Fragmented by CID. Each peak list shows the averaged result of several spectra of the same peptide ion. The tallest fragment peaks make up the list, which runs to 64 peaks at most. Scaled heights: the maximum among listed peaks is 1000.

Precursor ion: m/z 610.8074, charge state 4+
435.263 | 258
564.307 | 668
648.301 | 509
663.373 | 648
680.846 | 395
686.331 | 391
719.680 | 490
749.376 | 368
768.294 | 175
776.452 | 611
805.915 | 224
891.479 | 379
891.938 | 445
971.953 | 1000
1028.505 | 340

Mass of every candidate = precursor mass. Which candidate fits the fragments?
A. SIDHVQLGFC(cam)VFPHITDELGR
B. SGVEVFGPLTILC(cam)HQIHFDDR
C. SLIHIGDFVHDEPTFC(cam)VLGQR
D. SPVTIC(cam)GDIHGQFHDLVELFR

Option D. Totals of matched b and y ions: 0 for A, 0 for B, 0 for C and 13 for D.

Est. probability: 0.99
Peak assignments:
- 435.263: y3
- 564.307: y4
- 663.373: y5
- 776.452: y6
- 891.479: y7
- 680.846: y11++
- 749.376: y12++
- 805.915: y13++
- 891.938: y15++
- 971.953: y16++
- 648.301: y16+++
- 1028.505: y17++
- 719.680: y18+++